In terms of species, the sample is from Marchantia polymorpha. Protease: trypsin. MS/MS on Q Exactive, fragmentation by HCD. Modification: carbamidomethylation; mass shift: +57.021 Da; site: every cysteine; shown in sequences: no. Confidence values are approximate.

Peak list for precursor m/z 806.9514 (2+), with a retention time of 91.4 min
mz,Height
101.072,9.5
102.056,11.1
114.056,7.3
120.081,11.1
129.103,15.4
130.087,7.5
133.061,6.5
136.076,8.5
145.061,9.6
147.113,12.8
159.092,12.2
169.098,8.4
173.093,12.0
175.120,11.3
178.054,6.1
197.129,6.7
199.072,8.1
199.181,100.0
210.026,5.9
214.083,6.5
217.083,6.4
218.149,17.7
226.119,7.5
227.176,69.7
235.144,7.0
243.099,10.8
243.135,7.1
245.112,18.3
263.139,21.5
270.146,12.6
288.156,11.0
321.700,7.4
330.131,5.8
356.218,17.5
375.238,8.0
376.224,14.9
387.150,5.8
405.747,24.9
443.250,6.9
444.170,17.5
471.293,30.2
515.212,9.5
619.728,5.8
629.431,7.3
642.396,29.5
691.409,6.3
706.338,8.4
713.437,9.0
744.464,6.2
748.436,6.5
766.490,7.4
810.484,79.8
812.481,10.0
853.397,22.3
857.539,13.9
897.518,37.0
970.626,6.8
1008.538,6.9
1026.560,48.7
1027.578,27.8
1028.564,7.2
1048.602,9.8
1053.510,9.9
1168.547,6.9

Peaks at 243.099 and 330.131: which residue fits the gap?
Observed 87.032, residue mass 87.032, matched to serine (S).

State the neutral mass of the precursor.
Take the m/z, subtract 1.00728, multiply what remains by 2, and you get 1611.888 Da.

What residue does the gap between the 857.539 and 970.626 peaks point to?
Subtraction gives 113.087, which matches the residue mass of leucine or isoleucine (L/I) (113.084).

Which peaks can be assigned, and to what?
imm(Q)	101.072
imm(E)	102.056
b1	114.056
y1-H2O	129.103
y1-NH3	130.087
y1	147.113
y2	218.149
b2	243.099
b3	330.131
b4	387.150
b5	444.170
b6	515.212
y6	629.431
y13^2+	642.396
y7	744.464
y8	857.539
y9	970.626

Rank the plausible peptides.
[Acetyl]-AESGGAQIIDGKLIAK (secure)

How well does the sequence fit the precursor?
Computed m/z 806.9489, giving +3.1 ppm error.